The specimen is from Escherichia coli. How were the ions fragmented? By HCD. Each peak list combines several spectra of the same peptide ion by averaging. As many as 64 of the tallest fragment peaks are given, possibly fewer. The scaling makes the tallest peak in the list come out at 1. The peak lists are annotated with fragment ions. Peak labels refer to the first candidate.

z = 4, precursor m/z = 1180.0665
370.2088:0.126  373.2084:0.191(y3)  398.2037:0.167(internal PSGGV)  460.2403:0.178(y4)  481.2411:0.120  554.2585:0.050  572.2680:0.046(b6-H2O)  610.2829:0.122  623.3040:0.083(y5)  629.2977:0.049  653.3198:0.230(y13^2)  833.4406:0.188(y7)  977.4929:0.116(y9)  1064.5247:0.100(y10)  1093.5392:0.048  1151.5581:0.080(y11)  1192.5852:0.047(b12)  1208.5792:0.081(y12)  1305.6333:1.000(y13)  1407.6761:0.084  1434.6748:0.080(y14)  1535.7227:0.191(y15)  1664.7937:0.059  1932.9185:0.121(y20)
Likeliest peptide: ISNSTSPTSFVAWGGGAGTTHLNVQWQPSGGVTEPGSSGSPIYSPEK
P(correct): 90%
Mods: none | Formula: C207H310N56O71 | Monoisotopic mass: 4716.2368 Da | Intensity explained: 82% | Backbone bonds with an ion: 13 of 46 | Order not fixed by the main ion series: I1-A12, W13-Q27, P28-V32, G39-S40, P41-I42, P45-K47